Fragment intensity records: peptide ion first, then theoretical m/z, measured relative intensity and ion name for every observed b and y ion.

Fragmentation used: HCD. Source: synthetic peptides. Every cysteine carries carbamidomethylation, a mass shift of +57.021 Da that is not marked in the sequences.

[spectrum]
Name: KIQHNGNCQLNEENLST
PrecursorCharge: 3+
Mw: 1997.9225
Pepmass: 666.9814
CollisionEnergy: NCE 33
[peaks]
120.066 = 100% [y1]
207.098 = 99% [y2]
540.754 = 68% [b9^2]
718.839 = 57% [b12^2]
840.381 = 57% [b14^2]
654.317 = 52% [b11^2]
783.360 = 45% [b13^2]
597.296 = 42% [b10^2]
476.725 = 30% [b8^2]
507.304 = 19% [b4]
1193.584 = 14% [b10]
370.245 = 13% [b3]
396.709 = 13% [b7^2]
792.411 = 12% [b7]
1080.500 = 12% [b9]
621.347 = 10% [b5]
896.923 = 10% [b15^2]
952.442 = 9% [b8]
242.186 = 7% [b2]
678.368 = 6% [b6]
311.177 = 4% [b5^2]
815.350 = 3% [y14^2]
320.182 = 1% [y3]
339.688 = 1% [b6^2]
1307.627 = 1% [b11]

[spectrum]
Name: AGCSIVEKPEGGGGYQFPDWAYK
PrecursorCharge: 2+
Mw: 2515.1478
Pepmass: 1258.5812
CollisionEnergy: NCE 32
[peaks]
779.372 = 100% [y6]
1671.744 = 78% [y15]
567.293 = 62% [y4]
310.176 = 41% [y2]
489.213 = 31% [b5]
926.441 = 31% [y7]
381.213 = 30% [y3]
376.129 = 22% [b4]
289.096 = 21% [b3]
588.281 = 20% [b6]
717.324 = 17% [b7]
1445.648 = 15% [y13]
1737.790 = 15% [b17]
147.113 = 12% [y1]
845.419 = 12% [b8]
900.423 = 12% [y16^2]
1071.514 = 11% [b10]
1590.722 = 11% [b16]
682.320 = 10% [y5]
1054.499 = 10% [y8]
836.376 = 8% [y15^2]
795.865 = 7% [b16^2]
1217.563 = 7% [y9]
1462.663 = 7% [b15]
1799.839 = 7% [y16]
1274.584 = 6% [y10]
1331.605 = 6% [y11]
1388.627 = 6% [y12]
1928.881 = 6% [y17]
942.471 = 5% [b9]
1014.479 = 5% [y18^2]
1949.870 = 5% [b19]
964.944 = 4% [y17^2]
975.439 = 4% [b19^2]
1574.691 = 4% [y14]
1103.997 = 3% [b21^2]

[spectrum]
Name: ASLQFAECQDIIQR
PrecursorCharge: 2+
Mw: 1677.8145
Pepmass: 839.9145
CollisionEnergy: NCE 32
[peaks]
1132.542 = 100% [y9]
1279.610 = 83% [y10]
1061.504 = 65% [y8]
932.462 = 55% [y7]
416.262 = 32% [y3]
529.346 = 27% [y4]
303.178 = 23% [y2]
772.431 = 18% [y6]
175.119 = 17% [y1]
644.373 = 17% [y5]
400.219 = 14% [b4]
1407.669 = 10% [y11]
547.287 = 9% [b5]
272.160 = 6% [b3]
159.076 = 4% [b2]
618.325 = 3% [b6]
466.735 = 2% [y7^2]
640.309 = 2% [y10^2]
747.367 = 2% [b7]
1150.483 = 2% [b10]
531.256 = 1% [y8^2]
704.338 = 1% [y11^2]

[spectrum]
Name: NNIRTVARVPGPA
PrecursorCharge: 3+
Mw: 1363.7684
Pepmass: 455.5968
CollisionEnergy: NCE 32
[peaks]
589.841 = 100% [b11^2]
568.849 = 30% [y11^2]
187.108 = 28% [y2]
625.870 = 27% [y12^2]
667.389 = 18% [y7]
463.270 = 13% [b8^2]
512.307 = 9% [y10^2]
512.804 = 6% [b9^2]
244.129 = 5% [y3]
341.182 = 5% [y4]
342.177 = 5% [b3]
599.326 = 5% [b5]
229.093 = 4% [b2]
561.331 = 4% [b10^2]
766.457 = 3% [y8]
867.505 = 3% [y9]

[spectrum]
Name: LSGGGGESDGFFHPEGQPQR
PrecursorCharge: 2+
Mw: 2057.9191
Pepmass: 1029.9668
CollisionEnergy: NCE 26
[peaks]
811.406 = 100% [y7]
1248.528 = 49% [b13]
929.909 = 33% [y18^2]
948.465 = 31% [y8]
1299.623 = 26% [y11]
400.230 = 21% [y3]
760.311 = 21% [b9]
585.310 = 14% [y5]
973.425 = 14% [y19^2]
1095.533 = 13% [y9]
650.315 = 9% [y11^2]
964.401 = 8% [b11]
1111.469 = 8% [b12]
901.398 = 7% [y17^2]
175.119 = 5% [y1]
751.345 = 5% [y13^2]
1474.623 = 5% [b15]
844.377 = 4% [y15^2]
872.887 = 4% [y16^2]
1501.682 = 4% [y13]
1659.703 = 4% [b17]
558.252 = 2% [b7]
1531.645 = 2% [b16]

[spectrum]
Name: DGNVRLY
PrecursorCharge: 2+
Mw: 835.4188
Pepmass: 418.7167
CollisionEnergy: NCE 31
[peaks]
550.335 = 100% [y4]
451.266 = 88% [y3]
664.378 = 87% [y5]
182.081 = 57% [y1]
173.056 = 37% [b2]
542.268 = 28% [b5]
295.165 = 23% [y2]
721.399 = 19% [y6]
287.099 = 18% [b3]
655.352 = 8% [b6]

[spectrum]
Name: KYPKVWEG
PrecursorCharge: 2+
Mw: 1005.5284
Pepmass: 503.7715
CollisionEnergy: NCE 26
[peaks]
715.377 = 100% [y6]
878.441 = 30% [y7]
292.166 = 22% [b2]
466.255 = 13% [b7^2]
391.161 = 5% [y3]
616.382 = 4% [b5]
802.461 = 4% [b6]
618.325 = 3% [y5]
205.082 = 2% [y2]
358.192 = 2% [y6^2]
389.218 = 2% [b3]
401.734 = 2% [b6^2]
517.313 = 1% [b4]

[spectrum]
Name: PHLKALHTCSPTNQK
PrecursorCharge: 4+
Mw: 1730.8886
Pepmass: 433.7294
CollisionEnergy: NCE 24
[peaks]
587.315 = 100% [y5]
573.298 = 95% [b10^2]
490.262 = 57% [y4]
389.214 = 50% [y3]
294.161 = 49% [y5^2]
235.119 = 39% [b2]
529.782 = 29% [b9^2]
353.524 = 28% [b9^3]
382.534 = 22% [b10^3]
399.243 = 15% [b7^2]
545.619 = 13% [y14^3]
674.347 = 13% [y6]
449.767 = 8% [b8^2]
275.171 = 7% [y2]
672.348 = 7% [b12^2]
147.113 = 6% [y1]
448.568 = 6% [b12^3]
628.806 = 6% [y11^2]
348.203 = 5% [b3]
529.268 = 5% [b14^3]
499.933 = 4% [y13^3]
238.653 = 3% [b4^2]
300.180 = 3% [b8^3]
337.677 = 3% [y6^2]
414.885 = 3% [b11^3]
476.298 = 3% [b4]
486.582 = 3% [b13^3]
593.288 = 3% [y10^2]
729.370 = 3% [b13^2]
468.216 = 1% [y8^2]
660.419 = 1% [b6]

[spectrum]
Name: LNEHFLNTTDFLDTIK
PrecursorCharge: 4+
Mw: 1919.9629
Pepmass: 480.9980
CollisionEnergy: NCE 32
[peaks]
476.271 = 100% [y4]
147.113 = 76% [y1]
589.356 = 55% [y5]
641.304 = 41% [b5]
754.388 = 31% [b6]
868.431 = 31% [b7]
260.197 = 28% [y2]
361.245 = 26% [y3]
1185.553 = 23% [b10]
736.424 = 19% [y6]
228.134 = 18% [b2]
494.236 = 14% [b4]
485.243 = 8% [b8^2]
969.479 = 8% [b8]
295.181 = 7% [y5^2]
434.719 = 7% [b7^2]
593.280 = 7% [b10^2]
357.177 = 5% [b3]

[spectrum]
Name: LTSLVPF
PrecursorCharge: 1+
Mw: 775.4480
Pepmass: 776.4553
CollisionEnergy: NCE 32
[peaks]
263.139 = 100% [y2]
302.171 = 45% [b3]
415.255 = 39% [b4]
514.324 = 20% [b5]
215.139 = 15% [b2]
362.207 = 11% [y3]